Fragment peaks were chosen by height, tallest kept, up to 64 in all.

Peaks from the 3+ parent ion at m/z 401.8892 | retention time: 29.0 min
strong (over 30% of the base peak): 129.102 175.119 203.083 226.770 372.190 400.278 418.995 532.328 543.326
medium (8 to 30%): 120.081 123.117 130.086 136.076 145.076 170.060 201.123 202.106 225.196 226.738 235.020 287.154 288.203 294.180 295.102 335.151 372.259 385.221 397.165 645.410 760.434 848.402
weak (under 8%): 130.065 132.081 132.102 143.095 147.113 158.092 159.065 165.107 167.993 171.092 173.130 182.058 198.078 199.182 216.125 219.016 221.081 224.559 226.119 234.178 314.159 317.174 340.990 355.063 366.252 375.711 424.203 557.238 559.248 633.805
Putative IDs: {"WEKDIMLIR": "99%"}
Modified residues: none; Chemical formula: C55H90N14O14S; Theoretical neutral mass: 1202.6482 Da; Intensity explained: 15%; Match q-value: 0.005; Source protein: BATXSVSP11 (A0A1L8D610); Observed mass: 1202.646 Da; Cleavage: one end was not made by the enzyme; Stretches of unproven order: W1-K3, M6-L7
Ions assigned:
158.092  y_1-NH3+
175.119  y_1+
288.203  y_2+
532.328  y_4+
559.248  b_4+
645.410  y_5+
760.434  y_6+

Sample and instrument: Experimental condition: material: venom (pooled per species); extract: in-solution tryptic digest (FASP); setting: wild-caught, Amazon rainforest. Enzymatic digestion was performed using trypsin. What were the spectra measured on? Orbitrap Exploris 480.